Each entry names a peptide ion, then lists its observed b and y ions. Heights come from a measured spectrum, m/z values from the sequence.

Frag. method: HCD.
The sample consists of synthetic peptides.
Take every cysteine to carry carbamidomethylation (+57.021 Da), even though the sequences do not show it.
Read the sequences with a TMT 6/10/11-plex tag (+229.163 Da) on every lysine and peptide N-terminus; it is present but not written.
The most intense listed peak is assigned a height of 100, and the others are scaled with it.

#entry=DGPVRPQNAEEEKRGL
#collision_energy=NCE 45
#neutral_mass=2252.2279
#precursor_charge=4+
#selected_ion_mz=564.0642
idx  Product m/z  norm. int.  Annotation
1  402.219  100  b_2
2  345.197  53  b_1
3  637.011  49  b_13^3+
4  750.404  39  y_11^2+
5  351.745  38  y_4^2+
6  547.301  33  b_8^2+
7  598.340  25  b_4
8  647.341  25  b_10^2+
9  377.724  17  b_5^2+
10  490.280  17  b_7^2+
11  637.849  17  y_9^2+
12  711.862  17  b_11^2+
13  416.266  14  y_5^2+
14  480.787  14  y_6^2+
15  582.820  14  b_9^2+
16  499.271  13  b_3
17  776.384  11  b_12^2+
18  580.827  10  y_8^2+
19  701.878  9  y_10^2+
20  189.123  7  y_2
21  132.102  6  y_1
22  618.013  3  y_14^3+
23  754.441  2  b_5
END

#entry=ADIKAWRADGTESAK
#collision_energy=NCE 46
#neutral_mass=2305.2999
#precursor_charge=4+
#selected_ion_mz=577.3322
idx  Product m/z  norm. int.  Annotation
1  416.234  100  b_2
2  376.276  82  y_1
3  534.345  57  y_3
4  479.310  48  b_5^2+
5  447.313  46  y_2
6  443.792  40  b_4^2+
7  495.957  33  b_9^3+
8  821.457  27  y_6
9  301.207  24  b_1
10  572.350  20  b_6^2+
11  663.387  19  y_4
12  529.318  14  b_3
13  822.467  9  b_11^2+
14  433.936  8  b_7^3+
15  631.032  8  y_13^3+
16  743.433  7  b_9^2+
17  764.435  7  y_5
18  591.661  5  b_12^3+
19  1007.521  5  y_8
20  886.988  4  b_12^2+
21  930.504  4  b_13^2+
22  936.484  4  y_7
23  548.647  3  b_11^3+
24  710.873  3  y_11^2+
25  224.160  2  y_2^2+
26  620.672  2  b_13^3+
27  644.351  2  b_14^3+
28  675.354  2  y_10^2+
29  886.576  2  b_4
30  966.023  2  b_14^2+
31  457.615  1  b_8^3+
END

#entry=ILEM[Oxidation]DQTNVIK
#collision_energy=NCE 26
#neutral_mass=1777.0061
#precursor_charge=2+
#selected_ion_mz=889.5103
idx  Product m/z  norm. int.  Annotation
1  376.276  100  y_1
2  343.254  65  b_1
3  931.577  65  y_6
4  847.443  50  b_5
5  489.360  46  y_2
6  585.381  42  b_3
7  456.338  38  b_2
8  1402.745  27  b_10
9  1435.766  23  y_10
10  702.471  19  y_4
11  803.519  19  y_5
12  1289.661  19  b_9
13  588.428  15  y_3
14  1046.604  15  y_7
15  1193.640  15  y_8
16  1322.682  15  y_9
17  732.416  8  b_4
18  975.502  8  b_6
19  1076.550  8  b_7
20  1190.592  8  b_8
END

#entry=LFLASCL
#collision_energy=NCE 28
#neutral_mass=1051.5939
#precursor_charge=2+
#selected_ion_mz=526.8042
idx  Product m/z  norm. int.  Annotation
1  674.444  100  b_4
2  761.476  94  b_5
3  603.407  87  b_3
4  292.133  49  y_2
5  921.507  31  b_6
6  132.102  25  y_1
7  490.323  20  b_2
8  379.165  16  y_3
END

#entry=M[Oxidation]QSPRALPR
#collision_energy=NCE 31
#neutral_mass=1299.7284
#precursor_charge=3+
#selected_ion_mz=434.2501
idx  Product m/z  norm. int.  Annotation
1  456.293  100  y_4
2  175.119  95  y_1
3  462.772  92  y_8^2+
4  515.289  76  b_7^2+
5  355.227  65  y_6^2+
6  272.172  53  y_2
7  505.264  24  b_2
8  592.296  24  b_3
9  398.743  19  y_7^2+
10  377.206  16  b_1
11  423.229  15  b_5^2+
12  458.747  13  b_6^2+
13  563.816  11  b_8^2+
END

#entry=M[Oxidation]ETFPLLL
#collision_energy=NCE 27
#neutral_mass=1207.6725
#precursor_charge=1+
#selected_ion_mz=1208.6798
idx  Product m/z  norm. int.  Annotation
1  754.364  100  b_4
2  1077.585  43  b_7
3  607.296  26  b_3
4  964.501  26  b_6
5  506.248  13  b_2
6  377.206  7  b_1
7  455.323  7  y_4
8  602.391  4  y_5
9  851.417  4  b_5
END

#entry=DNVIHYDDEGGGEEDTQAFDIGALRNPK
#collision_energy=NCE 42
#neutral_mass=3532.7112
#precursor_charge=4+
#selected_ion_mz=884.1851
idx  Product m/z  norm. int.  Annotation
1  558.308  100  b_3
2  671.393  85  b_4
3  459.240  43  b_2
4  549.353  30  y_8^2+
5  473.328  28  y_2
6  404.729  21  b_5^2+
7  376.276  15  y_1
8  345.197  13  b_1
9  543.775  11  b_7^2+
10  601.288  10  b_8^2+
11  808.451  10  b_5
12  587.371  7  y_3
13  715.919  6  y_11^2+
14  830.473  6  y_13^2+
15  984.615  6  y_7
16  492.811  5  y_7^2+
17  1097.699  5  y_8
18  606.867  3  y_9^2+
19  665.809  3  b_9^2+
20  680.401  3  y_10^2+
21  779.949  3  y_12^2+
22  1212.726  3  y_9
23  486.261  2  b_6^2+
24  694.320  2  b_10^2+
25  722.831  2  b_11^2+
26  751.341  2  b_12^2+
27  815.863  2  b_13^2+
28  887.986  2  y_14^2+
29  1359.795  2  y_10
30  372.240  1  y_4^2+
31  428.782  1  y_5^2+
32  1102.561  1  y_19^2+
33  1430.832  1  y_11
END

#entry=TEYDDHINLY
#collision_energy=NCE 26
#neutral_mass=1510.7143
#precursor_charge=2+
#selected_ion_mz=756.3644
idx  Product m/z  norm. int.  Annotation
1  609.285  100  b_8^2+
2  495.722  53  b_6^2+
3  665.827  50  b_9^2+
4  853.378  26  b_5
5  552.264  23  b_7^2+
6  990.437  17  b_6
7  738.351  11  b_4
8  1103.521  9  b_7
9  295.165  2  y_2
10  409.208  2  y_3
11  460.260  2  b_2
12  659.351  2  y_5
13  774.378  2  y_6
14  331.218  1  b_1
15  522.292  1  y_4
END

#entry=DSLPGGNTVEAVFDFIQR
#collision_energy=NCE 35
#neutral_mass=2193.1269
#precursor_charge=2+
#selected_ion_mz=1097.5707
idx  Product m/z  norm. int.  Annotation
1  1649.828  100  y_15
2  545.313  95  b_3
3  563.330  83  y_4
4  432.229  79  b_2
5  345.197  33  b_1
6  825.425  22  y_6
7  995.531  22  y_8
8  1631.811  18  b_14
9  175.119  17  y_1
10  1124.573  16  y_9
11  1849.944  14  y_17
12  1199.611  13  b_10
13  1552.775  13  y_14
14  1270.648  11  b_11
15  971.500  10  b_8
16  870.452  9  b_7
17  1070.568  9  b_9
18  1223.642  9  y_10
19  1369.716  9  b_12
20  1324.690  8  y_11
21  678.357  7  y_5
22  699.387  7  b_5
23  924.494  7  y_7
24  1495.754  7  y_13
25  303.178  6  y_2
26  1762.912  6  y_16
27  416.262  5  y_3
28  642.366  5  b_4
29  756.409  5  b_6
30  1438.733  5  y_12
31  1516.785  2  b_13
32  1778.880  2  b_15
33  1891.964  1  b_16
END

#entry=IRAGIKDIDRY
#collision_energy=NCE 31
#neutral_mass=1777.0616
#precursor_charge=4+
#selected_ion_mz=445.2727
idx  Product m/z  norm. int.  Annotation
1  404.932  100  b_7^3+
2  480.969  87  b_9^3+
3  519.793  36  y_6^2+
4  566.293  31  y_4
5  338.182  29  y_2
6  604.845  16  y_8^2+
7  640.364  15  y_9^2+
8  681.320  13  y_5
9  250.181  10  b_2^2+
10  442.627  8  b_8^3+
11  453.209  8  y_3
12  343.254  7  b_1
13  576.335  5  y_7^2+
14  182.081  4  y_1
15  366.590  3  b_6^3+
16  606.895  3  b_7^2+
17  720.951  3  b_9^2+
18  314.211  2  b_4^2+
19  285.700  1  b_3^2+
END

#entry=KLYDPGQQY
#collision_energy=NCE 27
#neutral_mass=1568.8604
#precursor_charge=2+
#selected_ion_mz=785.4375
idx  Product m/z  norm. int.  Annotation
1  489.805  100  b_4^2+
2  978.602  89  b_4
3  592.273  44  y_5
4  694.901  44  b_8^2+
5  630.871  31  b_7^2+
6  1260.735  15  b_7
7  863.576  8  b_3
8  587.428  7  b_1
9  310.140  6  y_2
10  1132.677  6  b_6
11  566.842  5  b_6^2+
12  700.512  5  b_2
13  538.331  3  b_5^2+
14  707.299  3  y_6
15  182.081  2  y_1
16  438.198  1  y_3
END

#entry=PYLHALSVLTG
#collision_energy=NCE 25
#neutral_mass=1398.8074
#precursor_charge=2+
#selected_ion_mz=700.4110
idx  Product m/z  norm. int.  Annotation
1  612.371  100  b_9^2+
2  506.295  72  b_7^2+
3  555.829  60  b_8^2+
4  462.779  51  b_6^2+
5  662.895  49  b_10^2+
6  406.237  32  b_5^2+
7  924.550  11  b_6
8  740.429  9  b_4
9  177.087  7  y_2
10  811.466  7  b_5
11  1110.651  7  b_8
12  290.171  5  y_3
13  603.370  5  b_3
14  1011.582  5  b_7
15  490.286  4  b_2
END